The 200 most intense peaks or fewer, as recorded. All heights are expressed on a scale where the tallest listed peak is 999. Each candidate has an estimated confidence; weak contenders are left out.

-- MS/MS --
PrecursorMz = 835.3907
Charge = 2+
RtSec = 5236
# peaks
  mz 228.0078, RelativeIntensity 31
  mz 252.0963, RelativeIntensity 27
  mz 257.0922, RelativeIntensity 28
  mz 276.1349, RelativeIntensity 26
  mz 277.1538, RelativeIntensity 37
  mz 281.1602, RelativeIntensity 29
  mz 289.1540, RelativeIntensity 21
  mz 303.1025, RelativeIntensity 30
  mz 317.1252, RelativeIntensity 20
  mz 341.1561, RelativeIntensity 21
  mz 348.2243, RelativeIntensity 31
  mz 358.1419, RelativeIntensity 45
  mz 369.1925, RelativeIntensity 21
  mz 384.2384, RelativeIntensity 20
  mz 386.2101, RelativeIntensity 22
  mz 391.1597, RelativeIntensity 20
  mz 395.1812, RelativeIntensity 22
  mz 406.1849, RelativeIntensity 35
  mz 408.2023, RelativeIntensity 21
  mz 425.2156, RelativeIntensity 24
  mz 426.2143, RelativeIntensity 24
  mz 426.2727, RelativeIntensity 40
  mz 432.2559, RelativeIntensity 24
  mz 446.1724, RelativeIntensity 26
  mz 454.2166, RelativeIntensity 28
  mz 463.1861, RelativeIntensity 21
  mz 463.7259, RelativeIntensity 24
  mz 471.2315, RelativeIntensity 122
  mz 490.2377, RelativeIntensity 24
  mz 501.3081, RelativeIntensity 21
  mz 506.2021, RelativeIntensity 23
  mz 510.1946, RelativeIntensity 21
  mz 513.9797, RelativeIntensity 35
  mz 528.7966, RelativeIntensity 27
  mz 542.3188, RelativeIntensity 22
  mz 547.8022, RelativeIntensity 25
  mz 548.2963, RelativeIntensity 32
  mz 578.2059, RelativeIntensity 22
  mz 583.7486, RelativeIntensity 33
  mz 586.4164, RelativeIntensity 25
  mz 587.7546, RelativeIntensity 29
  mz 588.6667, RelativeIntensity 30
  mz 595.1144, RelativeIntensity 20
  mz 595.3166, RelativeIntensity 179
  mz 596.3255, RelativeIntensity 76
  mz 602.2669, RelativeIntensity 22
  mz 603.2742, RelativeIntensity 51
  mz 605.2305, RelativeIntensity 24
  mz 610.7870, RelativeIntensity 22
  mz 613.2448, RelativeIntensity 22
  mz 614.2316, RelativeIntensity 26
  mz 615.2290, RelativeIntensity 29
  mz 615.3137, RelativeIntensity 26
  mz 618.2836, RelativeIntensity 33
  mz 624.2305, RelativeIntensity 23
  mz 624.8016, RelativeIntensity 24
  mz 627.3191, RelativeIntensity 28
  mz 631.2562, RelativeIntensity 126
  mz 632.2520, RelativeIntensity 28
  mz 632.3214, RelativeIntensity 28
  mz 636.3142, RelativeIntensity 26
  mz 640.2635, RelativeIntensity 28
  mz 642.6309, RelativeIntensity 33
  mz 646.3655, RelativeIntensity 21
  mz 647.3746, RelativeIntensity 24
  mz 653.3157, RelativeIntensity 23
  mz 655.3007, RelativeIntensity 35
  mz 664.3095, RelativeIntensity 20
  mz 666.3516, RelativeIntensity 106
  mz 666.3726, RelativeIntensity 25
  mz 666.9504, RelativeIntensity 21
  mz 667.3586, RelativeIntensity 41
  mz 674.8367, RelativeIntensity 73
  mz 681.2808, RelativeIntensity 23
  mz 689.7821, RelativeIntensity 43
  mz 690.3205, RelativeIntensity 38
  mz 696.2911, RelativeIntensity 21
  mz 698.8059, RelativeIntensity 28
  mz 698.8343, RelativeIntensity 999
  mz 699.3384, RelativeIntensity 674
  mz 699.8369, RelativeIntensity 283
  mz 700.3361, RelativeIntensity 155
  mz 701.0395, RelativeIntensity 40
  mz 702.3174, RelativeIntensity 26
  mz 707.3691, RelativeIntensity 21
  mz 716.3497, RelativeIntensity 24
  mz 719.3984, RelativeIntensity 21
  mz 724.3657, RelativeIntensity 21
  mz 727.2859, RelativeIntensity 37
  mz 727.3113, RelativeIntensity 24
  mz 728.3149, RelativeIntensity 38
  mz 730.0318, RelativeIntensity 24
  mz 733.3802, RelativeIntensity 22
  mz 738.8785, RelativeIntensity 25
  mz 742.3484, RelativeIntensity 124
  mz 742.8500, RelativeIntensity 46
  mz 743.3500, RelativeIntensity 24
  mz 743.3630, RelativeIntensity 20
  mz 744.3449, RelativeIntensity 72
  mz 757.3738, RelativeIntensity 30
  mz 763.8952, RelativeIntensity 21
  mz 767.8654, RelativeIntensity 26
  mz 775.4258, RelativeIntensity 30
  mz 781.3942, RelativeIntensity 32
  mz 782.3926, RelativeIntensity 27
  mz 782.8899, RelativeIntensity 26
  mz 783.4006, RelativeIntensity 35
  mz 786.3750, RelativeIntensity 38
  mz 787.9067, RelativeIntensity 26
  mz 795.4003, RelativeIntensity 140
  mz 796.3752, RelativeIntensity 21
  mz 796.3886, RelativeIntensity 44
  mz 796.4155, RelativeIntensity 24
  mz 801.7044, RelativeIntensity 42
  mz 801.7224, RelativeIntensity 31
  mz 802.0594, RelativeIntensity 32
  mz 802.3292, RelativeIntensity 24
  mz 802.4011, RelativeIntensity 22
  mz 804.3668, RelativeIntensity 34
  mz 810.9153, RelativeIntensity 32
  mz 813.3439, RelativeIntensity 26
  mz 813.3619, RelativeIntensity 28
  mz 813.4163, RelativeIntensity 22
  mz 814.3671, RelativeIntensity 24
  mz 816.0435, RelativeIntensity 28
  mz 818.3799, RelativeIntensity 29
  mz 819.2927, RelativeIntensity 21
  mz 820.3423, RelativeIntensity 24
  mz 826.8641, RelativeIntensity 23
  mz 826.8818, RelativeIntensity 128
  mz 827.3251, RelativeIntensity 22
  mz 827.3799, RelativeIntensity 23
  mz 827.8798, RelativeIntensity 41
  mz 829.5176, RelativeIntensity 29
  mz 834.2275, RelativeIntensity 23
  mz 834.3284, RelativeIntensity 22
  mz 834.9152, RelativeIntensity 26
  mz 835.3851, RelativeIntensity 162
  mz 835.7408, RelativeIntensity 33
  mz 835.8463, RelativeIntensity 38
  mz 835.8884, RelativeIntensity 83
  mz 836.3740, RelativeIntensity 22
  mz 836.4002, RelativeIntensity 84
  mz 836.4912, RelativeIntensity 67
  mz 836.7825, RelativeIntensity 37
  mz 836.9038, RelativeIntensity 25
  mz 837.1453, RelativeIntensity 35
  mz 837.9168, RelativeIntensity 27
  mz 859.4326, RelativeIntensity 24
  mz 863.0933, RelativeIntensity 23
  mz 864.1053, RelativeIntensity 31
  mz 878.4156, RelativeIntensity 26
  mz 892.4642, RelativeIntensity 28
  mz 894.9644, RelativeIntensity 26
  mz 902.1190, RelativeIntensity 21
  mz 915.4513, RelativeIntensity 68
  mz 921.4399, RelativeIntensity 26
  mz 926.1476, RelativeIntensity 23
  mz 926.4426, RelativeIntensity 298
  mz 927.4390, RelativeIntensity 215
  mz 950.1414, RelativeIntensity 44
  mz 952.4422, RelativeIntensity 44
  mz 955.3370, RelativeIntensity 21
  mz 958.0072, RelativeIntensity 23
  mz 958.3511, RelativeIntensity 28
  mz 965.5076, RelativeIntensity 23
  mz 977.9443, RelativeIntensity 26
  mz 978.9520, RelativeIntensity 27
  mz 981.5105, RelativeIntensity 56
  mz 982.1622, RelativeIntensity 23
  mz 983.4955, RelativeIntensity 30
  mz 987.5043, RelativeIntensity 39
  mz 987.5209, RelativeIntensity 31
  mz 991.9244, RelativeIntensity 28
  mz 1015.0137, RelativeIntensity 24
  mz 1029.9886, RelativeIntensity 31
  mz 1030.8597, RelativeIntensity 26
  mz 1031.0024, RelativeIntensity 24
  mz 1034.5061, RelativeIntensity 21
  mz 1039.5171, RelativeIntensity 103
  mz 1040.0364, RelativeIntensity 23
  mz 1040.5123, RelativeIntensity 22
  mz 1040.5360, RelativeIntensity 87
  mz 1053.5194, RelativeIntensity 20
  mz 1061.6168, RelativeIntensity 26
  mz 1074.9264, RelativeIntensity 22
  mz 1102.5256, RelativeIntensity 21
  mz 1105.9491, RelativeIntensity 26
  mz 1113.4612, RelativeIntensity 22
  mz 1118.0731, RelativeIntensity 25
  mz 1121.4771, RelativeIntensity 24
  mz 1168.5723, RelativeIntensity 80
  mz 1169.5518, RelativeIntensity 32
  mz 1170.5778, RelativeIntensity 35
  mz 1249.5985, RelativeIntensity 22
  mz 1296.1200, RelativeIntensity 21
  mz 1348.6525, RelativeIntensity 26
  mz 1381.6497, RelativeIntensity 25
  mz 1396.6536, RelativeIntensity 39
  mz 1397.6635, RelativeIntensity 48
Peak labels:
y4	432.2559
y5 +Y	595.3166
y6 +A	666.3516
y7 +E	795.4003
y8 +M	926.4426
y8++	463.7259
y9 +I	1039.5171
y10 +E	1168.5723
y12 +PM	1396.6536
y12++	698.8343
y13++ +S	742.3484
b5	631.2562
b6 +I	744.3449
y12-NH3++	690.3205
b5-H2O	613.2448
p-NH3++	826.8818
p++	835.3851
internal PME	358.1419
internal PMEIM	602.2669
y5 iso1	596.3255
y6 iso1	667.3586
y12++ iso1	699.3384
y12++ iso2	699.8369
y12++ iso3	700.3361
y13++ iso1	742.8500
y13++ iso2	743.3500
p-NH3++ iso1	827.3799
p-NH3++ iso2	827.8798
p++ iso1	835.8884
y8 iso1	927.4390
y9 iso1	1040.5123
y12 iso1	1397.6635
Leading candidate: WSPMEIMEAYSVAR (very strong)
PTMs: none; Theoretical neutral mass: 1668.7640 Da; Cleavages seen: 9 of 13; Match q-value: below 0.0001; Residues whose order the peaks leave open: P3-M4, S11-R14

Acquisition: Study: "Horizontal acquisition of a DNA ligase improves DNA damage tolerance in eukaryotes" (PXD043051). The sample under study is from Adineta vaga. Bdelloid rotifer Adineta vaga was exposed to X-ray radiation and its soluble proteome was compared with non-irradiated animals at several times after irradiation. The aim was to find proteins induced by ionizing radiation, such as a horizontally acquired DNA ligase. Experimental condition: material: whole animal soluble protein extract. Digestion: trypsin. For these measurements the instrument was timsTOF Pro.